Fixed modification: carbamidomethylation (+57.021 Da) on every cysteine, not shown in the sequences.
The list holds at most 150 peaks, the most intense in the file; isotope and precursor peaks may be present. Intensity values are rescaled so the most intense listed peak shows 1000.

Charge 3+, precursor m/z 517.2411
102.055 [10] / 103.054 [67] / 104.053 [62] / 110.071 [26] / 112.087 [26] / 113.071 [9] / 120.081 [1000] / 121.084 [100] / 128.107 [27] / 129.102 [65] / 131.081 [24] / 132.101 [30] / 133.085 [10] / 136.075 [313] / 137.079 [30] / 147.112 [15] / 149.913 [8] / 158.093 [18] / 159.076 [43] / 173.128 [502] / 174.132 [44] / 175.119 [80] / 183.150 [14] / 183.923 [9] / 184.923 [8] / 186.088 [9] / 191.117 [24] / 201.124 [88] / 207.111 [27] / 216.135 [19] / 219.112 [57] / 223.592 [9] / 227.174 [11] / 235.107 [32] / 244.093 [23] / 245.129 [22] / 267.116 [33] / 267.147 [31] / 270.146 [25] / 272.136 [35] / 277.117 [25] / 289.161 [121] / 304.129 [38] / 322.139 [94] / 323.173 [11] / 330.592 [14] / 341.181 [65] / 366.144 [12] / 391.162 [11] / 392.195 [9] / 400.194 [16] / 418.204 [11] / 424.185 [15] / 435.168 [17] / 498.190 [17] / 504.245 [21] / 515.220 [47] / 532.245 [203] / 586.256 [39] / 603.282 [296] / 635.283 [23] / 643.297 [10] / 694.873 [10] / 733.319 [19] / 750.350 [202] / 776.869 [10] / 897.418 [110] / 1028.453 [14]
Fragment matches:
175.12 y1
289.16 y2
418.20 y3
532.25 y4
603.28 y5
750.35 y6
897.42 y7
1028.45 y8
201.12 b2
158.09 y1-NH3
272.14 y2-NH3
400.19 y3-H2O
515.22 y4-NH3
586.26 y5-NH3
733.32 y6-NH3
270.15 b3-H2O
341.18 b4-H2O
504.25 b5-H2O
635.28 b6-H2O
173.13 a2
131.08 int. SA-CO
159.08 int. SA
186.09 int. AN
191.12 int. FA-CO
207.11 int. AY-CO
219.11 int. FA
235.11 int. AY
244.09 int. NE
304.13 int. SAY-H2O
322.14 int. SAY
366.14 int. AYM
102.06 imm E
104.05 imm M
112.09 imm R-NH3
120.08 imm F
136.08 imm Y
121.08 imm F M+1
137.08 imm Y M+1
174.13 a2 M+1
Interpretation: SLSAYMFFANENR
Estimated probability: 99%
Molecular formula: C69H100N18O21S; Calculated monoisotopic mass: 1548.7031 Da; Mass error: -1.1 ppm; Bond coverage: 9 of 12; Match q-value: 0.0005; From protein: High-mobility group nucleosome-binding protein (DASC09_008580, A0AAV5QFM2); Protein positions: 24-36; Observed mass: 1548.701 Da

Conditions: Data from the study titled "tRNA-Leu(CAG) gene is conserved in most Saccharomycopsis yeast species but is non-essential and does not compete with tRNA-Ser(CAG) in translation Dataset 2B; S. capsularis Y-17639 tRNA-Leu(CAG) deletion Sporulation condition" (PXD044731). Source organism: Saccharomycopsis capsularis. Digestion enzyme: trypsin. Run on Q Exactive. Note that fragments of known charge are reported as if singly charged.